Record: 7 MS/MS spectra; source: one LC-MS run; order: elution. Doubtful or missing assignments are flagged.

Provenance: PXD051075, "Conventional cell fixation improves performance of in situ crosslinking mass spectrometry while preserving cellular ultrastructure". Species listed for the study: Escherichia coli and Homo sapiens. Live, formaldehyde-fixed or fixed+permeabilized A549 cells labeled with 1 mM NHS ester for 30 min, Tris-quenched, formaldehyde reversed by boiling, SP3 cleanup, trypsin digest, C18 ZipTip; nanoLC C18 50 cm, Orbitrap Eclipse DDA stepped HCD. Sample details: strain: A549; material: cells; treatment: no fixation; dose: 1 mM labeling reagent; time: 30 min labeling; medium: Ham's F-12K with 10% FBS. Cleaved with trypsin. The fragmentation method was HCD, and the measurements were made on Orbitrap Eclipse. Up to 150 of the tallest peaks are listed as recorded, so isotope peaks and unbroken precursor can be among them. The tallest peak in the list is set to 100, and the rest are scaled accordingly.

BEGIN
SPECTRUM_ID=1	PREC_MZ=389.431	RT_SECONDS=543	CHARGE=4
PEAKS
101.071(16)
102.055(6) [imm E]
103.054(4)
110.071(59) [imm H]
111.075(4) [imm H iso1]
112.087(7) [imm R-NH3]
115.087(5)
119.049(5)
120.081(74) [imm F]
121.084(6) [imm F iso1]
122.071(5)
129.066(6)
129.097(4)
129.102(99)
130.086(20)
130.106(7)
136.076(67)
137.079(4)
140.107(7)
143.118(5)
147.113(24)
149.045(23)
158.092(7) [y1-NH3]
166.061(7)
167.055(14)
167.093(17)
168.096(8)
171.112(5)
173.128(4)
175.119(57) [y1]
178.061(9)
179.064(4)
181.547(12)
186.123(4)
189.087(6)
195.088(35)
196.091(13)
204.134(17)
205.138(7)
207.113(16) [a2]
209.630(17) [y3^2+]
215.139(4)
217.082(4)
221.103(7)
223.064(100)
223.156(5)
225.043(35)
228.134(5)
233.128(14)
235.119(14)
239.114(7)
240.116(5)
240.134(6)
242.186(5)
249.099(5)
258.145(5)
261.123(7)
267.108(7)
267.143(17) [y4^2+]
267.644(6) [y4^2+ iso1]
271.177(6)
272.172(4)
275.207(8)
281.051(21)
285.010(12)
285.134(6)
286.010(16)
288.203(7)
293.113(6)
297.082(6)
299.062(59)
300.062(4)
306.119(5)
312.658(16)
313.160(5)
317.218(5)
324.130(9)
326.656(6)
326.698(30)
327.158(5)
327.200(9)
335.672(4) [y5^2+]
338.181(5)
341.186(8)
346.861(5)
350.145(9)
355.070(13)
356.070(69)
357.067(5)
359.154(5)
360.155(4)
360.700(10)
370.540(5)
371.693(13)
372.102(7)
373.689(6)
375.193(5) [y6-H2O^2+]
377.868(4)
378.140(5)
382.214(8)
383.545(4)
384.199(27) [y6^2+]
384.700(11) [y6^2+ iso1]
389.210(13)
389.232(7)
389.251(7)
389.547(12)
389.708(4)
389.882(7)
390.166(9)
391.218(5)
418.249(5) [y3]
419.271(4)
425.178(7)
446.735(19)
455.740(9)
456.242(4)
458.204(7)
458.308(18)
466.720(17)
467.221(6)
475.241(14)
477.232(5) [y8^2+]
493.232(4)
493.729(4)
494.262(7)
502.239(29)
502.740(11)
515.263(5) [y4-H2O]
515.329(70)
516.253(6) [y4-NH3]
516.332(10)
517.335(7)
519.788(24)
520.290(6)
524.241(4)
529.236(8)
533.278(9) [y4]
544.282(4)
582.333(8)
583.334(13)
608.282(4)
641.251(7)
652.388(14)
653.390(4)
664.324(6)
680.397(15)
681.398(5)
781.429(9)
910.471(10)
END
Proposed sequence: FSETHADPHN[Deamidated]SRR (confidence 60%); else something else (confidence 40%)

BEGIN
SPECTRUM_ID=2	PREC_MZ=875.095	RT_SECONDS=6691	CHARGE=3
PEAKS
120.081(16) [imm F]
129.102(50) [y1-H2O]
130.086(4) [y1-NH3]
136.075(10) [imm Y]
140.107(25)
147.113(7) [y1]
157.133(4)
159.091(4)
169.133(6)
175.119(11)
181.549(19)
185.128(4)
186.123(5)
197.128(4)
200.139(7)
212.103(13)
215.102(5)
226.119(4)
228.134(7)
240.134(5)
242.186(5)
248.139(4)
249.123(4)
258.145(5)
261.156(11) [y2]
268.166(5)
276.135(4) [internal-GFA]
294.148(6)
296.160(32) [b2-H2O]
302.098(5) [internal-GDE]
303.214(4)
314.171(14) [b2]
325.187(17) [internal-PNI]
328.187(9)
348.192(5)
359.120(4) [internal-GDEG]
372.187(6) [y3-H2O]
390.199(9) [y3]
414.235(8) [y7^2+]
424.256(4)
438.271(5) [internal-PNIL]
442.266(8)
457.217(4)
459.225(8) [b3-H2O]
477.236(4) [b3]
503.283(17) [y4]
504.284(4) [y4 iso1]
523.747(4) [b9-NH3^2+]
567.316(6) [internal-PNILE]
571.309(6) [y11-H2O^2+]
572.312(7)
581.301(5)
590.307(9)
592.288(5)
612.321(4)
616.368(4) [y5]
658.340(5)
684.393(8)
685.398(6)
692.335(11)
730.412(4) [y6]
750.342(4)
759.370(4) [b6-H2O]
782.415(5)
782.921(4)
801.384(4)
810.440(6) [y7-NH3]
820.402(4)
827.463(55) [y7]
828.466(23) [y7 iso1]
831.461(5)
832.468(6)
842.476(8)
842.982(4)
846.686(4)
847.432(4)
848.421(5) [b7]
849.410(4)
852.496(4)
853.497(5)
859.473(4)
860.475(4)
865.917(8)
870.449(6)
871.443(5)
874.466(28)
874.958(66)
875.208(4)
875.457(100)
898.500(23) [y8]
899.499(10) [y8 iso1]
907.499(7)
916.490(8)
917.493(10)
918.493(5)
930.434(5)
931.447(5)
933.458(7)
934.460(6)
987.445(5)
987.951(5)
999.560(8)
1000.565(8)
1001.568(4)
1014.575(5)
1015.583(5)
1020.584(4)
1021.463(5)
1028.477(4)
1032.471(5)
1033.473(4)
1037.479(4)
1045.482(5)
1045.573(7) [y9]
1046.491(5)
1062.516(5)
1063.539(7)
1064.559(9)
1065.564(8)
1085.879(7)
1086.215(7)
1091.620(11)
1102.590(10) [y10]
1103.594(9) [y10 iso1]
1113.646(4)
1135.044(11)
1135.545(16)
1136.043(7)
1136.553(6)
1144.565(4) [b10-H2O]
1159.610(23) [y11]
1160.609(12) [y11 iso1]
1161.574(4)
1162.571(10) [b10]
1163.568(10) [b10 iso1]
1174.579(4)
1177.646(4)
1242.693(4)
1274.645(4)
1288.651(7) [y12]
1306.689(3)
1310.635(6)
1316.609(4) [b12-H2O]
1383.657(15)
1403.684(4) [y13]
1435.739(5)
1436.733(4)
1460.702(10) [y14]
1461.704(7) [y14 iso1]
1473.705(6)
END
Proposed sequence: EK[Propionyl]YGKDATNVGDEGGFAPNILENK picked at isotope +1 (confidence 75%); else something else (confidence 25%)

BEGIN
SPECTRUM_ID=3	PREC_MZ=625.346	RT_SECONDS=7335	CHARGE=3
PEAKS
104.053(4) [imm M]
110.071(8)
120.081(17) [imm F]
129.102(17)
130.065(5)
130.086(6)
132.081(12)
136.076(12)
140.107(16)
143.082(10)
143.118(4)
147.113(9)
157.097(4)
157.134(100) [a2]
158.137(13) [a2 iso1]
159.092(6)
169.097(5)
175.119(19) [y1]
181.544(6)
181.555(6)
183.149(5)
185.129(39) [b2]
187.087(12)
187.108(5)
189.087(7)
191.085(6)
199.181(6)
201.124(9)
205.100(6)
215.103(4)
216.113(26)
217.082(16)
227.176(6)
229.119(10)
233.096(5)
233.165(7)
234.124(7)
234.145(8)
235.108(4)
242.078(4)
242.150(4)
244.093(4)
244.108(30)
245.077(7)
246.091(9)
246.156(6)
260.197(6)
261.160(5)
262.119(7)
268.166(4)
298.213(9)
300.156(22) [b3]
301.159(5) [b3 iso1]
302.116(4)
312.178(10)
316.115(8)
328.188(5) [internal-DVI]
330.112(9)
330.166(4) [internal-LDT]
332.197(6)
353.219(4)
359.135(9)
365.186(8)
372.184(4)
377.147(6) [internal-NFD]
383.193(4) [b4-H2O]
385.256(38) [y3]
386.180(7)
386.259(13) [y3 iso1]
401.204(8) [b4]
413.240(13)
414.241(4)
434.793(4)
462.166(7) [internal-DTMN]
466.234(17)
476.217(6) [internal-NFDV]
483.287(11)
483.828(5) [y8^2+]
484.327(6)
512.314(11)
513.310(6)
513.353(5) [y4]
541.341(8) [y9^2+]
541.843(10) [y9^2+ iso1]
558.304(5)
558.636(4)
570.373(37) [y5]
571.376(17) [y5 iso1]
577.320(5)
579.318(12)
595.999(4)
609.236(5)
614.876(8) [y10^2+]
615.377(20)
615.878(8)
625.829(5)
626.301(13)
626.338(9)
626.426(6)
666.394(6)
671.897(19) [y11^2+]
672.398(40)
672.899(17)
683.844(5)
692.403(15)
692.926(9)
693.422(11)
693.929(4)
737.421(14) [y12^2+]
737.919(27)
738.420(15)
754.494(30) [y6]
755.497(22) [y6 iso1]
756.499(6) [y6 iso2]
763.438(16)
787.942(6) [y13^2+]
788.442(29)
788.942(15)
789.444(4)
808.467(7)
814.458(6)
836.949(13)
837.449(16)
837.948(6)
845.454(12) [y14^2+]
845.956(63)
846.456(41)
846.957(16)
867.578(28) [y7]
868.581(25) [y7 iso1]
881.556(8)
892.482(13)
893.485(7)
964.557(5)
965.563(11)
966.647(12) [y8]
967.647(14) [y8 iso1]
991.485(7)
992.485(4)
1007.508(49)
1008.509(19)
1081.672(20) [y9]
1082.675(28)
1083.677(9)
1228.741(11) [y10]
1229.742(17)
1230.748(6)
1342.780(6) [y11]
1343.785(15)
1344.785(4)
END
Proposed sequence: ALDTMNFDVIK[Propionyl]GKPIR (confidence 90%)
Protein match: Polyadenylate-binding protein 4 (PABPC4, Q13310) | Species: Homo sapiens

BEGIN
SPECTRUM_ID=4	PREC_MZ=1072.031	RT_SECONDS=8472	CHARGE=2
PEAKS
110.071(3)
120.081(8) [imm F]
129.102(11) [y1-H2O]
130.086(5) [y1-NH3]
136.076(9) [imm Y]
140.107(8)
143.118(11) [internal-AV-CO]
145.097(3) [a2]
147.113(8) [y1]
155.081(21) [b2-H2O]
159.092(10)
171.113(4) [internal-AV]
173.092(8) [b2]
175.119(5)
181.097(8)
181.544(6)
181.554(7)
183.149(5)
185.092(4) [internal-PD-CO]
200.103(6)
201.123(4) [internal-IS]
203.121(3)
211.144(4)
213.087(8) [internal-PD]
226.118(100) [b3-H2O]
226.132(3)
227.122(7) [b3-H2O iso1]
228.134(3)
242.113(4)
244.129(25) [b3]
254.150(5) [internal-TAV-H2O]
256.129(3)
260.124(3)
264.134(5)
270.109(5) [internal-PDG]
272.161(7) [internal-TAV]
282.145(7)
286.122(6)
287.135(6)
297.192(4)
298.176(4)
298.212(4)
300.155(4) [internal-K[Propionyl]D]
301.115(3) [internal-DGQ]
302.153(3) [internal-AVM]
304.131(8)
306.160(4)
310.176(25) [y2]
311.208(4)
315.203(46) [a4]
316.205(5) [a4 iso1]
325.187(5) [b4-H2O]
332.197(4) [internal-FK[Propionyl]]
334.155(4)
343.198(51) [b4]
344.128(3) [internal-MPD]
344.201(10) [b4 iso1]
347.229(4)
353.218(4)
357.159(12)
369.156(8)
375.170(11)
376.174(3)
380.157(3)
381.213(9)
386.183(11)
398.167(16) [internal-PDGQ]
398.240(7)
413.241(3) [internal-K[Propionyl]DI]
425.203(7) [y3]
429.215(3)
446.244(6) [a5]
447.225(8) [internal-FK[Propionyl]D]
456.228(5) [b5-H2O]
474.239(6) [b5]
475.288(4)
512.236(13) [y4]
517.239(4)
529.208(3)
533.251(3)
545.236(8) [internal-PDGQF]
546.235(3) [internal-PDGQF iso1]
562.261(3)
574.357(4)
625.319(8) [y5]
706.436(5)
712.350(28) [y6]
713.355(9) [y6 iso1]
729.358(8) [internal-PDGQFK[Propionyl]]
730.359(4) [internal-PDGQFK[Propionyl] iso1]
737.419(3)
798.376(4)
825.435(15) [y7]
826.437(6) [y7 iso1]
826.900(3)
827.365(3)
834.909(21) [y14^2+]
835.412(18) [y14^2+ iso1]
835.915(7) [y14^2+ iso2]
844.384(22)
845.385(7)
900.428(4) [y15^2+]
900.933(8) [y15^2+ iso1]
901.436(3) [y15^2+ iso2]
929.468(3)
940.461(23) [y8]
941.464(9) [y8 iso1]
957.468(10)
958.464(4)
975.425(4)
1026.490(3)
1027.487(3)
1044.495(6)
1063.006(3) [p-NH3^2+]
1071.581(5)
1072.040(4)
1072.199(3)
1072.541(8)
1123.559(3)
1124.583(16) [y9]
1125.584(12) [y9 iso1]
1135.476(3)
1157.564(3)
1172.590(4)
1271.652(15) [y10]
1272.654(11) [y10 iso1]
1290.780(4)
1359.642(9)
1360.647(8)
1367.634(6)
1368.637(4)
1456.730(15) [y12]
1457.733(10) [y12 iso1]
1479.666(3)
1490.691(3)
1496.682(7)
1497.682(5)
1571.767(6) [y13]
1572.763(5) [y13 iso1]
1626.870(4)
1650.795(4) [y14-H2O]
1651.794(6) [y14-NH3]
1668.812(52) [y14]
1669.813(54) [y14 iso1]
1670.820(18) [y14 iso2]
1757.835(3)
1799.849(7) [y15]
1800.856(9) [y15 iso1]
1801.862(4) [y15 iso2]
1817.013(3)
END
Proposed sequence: ATAVMPDGQFK[Propionyl]DISLSDYK picked at isotope +1 (confidence 90%)
Protein match: Peroxiredoxin-1 (PRDX1, Q06830) | Species: Homo sapiens

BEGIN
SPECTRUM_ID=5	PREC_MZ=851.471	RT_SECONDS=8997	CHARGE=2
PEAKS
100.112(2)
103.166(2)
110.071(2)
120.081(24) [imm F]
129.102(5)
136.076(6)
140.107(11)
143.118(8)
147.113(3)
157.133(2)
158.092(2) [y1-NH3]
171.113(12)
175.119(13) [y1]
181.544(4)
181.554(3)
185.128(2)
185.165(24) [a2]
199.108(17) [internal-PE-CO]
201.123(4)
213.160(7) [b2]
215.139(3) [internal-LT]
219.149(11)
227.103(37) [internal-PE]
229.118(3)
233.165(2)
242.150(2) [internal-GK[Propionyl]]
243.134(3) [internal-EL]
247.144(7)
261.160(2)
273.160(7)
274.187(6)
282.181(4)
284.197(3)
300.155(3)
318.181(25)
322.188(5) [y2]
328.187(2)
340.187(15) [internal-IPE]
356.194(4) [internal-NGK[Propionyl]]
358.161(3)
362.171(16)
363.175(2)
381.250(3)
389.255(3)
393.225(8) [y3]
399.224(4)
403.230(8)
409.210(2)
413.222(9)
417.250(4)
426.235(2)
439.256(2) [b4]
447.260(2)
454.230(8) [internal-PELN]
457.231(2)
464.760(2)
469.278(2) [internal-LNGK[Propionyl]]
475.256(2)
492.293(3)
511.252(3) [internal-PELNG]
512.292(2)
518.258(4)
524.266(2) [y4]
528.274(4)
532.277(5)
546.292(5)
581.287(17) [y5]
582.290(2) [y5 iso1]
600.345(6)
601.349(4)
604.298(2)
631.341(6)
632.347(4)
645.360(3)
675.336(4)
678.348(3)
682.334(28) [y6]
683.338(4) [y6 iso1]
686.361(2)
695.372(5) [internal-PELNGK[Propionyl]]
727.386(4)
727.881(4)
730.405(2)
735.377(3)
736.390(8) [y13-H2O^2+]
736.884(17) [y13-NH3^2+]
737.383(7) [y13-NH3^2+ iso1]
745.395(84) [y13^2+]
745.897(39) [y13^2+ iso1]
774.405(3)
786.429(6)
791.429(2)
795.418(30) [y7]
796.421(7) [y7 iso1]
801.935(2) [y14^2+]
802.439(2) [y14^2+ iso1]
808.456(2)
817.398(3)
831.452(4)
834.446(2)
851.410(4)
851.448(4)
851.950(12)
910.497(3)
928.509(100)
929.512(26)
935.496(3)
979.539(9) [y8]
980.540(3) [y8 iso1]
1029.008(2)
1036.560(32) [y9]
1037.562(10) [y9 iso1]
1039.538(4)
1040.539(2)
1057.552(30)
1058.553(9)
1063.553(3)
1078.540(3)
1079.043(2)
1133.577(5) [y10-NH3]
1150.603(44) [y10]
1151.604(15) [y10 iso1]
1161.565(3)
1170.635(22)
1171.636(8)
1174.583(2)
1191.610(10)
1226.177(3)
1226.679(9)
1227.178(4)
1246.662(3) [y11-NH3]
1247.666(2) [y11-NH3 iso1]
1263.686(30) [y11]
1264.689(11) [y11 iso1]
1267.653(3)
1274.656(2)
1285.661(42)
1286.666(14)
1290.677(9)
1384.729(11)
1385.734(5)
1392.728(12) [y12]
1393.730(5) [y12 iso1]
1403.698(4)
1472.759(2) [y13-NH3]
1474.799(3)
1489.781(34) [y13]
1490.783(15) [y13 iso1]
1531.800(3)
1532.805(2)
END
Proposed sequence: VIPELNGK[Propionyl]LTGMAFR (confidence 80%); else VLPELNGK[Propionyl]LTGMAFR (confidence 10%)
I/L variants: identical fragment masses.

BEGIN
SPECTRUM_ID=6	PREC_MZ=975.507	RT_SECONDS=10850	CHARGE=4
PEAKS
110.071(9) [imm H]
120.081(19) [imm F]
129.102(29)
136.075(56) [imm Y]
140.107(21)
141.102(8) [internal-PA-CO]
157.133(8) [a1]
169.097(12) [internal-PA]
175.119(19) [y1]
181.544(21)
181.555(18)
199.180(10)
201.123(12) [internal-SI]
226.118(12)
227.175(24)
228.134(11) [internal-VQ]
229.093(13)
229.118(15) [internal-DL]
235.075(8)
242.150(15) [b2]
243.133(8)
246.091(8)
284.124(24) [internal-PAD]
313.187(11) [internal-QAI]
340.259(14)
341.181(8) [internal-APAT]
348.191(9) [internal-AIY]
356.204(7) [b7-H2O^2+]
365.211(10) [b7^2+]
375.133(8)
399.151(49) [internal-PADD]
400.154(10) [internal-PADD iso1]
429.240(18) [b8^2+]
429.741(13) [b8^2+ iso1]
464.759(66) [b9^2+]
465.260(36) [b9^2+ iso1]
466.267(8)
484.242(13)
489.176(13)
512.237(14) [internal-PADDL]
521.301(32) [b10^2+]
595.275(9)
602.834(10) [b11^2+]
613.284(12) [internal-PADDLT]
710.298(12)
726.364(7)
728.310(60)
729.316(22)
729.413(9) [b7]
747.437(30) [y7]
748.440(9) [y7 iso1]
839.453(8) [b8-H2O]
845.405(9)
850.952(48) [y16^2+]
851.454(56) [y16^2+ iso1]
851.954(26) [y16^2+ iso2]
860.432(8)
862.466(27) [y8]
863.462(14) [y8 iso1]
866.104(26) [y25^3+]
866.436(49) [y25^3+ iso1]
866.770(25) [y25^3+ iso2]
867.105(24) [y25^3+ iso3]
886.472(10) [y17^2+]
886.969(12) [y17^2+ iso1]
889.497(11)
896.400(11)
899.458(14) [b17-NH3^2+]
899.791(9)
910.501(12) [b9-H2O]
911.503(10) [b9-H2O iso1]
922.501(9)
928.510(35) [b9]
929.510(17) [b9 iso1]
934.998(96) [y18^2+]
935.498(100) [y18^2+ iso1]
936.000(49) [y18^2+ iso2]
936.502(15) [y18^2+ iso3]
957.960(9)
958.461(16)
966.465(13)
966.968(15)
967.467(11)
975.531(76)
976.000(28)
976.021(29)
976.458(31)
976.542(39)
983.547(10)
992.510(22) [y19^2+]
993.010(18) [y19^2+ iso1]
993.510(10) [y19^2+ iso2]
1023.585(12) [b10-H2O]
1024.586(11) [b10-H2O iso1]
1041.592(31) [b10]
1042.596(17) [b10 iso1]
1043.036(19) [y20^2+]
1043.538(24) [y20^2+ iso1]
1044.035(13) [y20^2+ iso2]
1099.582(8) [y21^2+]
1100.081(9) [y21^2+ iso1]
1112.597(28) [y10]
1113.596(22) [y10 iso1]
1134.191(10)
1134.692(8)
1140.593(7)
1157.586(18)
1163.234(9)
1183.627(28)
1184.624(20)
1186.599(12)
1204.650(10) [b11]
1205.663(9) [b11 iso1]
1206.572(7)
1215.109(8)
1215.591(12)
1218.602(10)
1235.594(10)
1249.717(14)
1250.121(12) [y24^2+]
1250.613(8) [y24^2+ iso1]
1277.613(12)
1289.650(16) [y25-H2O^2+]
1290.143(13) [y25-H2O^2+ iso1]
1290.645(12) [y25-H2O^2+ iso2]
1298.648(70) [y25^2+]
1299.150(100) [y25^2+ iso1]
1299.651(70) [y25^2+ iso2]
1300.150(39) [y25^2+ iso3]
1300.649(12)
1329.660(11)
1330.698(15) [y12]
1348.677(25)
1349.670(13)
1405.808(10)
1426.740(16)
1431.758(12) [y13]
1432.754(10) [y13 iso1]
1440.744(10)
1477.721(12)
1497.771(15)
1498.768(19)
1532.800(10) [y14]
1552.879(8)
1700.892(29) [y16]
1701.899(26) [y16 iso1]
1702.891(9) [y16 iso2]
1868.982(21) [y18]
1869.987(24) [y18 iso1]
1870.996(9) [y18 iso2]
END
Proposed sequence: K[Propionyl]GSITSVQAIYVPADDLTDPAPATTFAHLDATTVLSR (confidence 85%); else something else (confidence 15%)
Protein match: ATP synthase F(1) complex subunit beta, mitochondrial (ATP5F1B, P06576) | Species: Homo sapiens

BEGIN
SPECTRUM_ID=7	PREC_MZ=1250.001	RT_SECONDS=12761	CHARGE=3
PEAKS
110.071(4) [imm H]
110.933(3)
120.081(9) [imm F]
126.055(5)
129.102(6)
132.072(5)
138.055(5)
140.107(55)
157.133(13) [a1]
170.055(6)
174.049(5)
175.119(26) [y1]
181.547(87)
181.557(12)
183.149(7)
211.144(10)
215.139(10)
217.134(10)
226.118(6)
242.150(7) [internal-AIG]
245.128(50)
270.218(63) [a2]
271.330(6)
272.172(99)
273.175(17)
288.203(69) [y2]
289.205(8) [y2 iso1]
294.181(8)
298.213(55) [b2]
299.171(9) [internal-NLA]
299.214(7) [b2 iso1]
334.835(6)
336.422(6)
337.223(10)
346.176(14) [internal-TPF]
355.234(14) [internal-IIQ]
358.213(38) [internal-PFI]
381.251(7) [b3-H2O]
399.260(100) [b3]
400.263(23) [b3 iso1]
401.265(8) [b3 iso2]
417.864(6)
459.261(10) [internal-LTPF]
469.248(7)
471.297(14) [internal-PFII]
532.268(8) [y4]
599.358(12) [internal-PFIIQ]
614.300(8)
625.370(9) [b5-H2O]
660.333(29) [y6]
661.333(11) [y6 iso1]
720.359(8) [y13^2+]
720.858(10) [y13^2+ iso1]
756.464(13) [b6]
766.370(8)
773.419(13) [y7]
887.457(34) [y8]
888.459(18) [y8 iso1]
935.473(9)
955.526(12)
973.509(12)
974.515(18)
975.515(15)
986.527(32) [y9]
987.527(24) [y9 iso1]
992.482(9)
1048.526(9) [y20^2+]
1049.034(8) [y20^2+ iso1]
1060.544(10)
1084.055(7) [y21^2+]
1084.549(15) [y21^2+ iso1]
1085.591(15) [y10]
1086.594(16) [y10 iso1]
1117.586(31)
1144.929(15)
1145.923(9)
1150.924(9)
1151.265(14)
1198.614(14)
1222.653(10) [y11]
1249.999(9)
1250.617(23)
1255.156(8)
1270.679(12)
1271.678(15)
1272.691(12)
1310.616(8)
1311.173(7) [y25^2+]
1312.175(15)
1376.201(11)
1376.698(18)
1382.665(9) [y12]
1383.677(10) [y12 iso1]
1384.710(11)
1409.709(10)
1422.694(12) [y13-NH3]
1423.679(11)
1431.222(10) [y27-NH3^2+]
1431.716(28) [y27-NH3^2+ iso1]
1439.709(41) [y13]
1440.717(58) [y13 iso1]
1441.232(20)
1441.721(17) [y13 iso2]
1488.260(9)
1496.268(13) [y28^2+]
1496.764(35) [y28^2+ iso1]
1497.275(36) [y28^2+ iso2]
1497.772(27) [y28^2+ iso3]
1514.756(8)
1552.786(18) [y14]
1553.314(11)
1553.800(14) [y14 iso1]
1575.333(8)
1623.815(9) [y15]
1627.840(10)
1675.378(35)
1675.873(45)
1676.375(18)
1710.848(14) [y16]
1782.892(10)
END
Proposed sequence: K[Propionyl]LTPFIIQENLNLALNSASAIGC[Carbamidomethyl]HVVNIGAEDLR picked at isotope +1 (confidence 55%); else K[Propionyl]LTPFIIQENLNLALN[Deamidated]SASAIGC[Carbamidomethyl]HVVNIGAEDLR (confidence 10%); else something else (confidence 35%)
Either deamidation, or the instrument picked a heavier isotope.